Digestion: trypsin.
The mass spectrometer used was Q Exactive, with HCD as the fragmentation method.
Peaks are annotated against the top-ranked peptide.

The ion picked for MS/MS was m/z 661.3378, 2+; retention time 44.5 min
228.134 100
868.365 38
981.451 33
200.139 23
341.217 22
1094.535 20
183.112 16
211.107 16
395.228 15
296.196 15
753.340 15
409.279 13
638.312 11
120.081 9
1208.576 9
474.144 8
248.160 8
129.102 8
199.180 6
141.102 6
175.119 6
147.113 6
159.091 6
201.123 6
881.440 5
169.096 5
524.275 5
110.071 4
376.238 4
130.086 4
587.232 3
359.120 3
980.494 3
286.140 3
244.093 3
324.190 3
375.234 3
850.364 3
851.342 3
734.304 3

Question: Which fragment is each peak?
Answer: Imm-F at 120.08 | y1-H2O at 129.10 | y1-NH3 at 130.09 | y1 at 147.11 | a2 at 200.14 | b2-NH3 at 211.11 | b2 at 228.13 | int NE at 244.09 | y2 at 248.16 | b3-NH3 at 324.19 | b3 at 341.22 | int DNE at 359.12 | y3 at 395.23 | int DDNE at 474.14 | y4 at 524.28 | y5 at 638.31 | y6 at 753.34 | y7-H2O at 850.36 | y7-NH3 at 851.34 | y7 at 868.37 | y8 at 981.45 | y9 at 1094.54 | y10 at 1208.58

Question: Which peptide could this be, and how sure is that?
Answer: INLLDDNEFTK (very strong, 99%)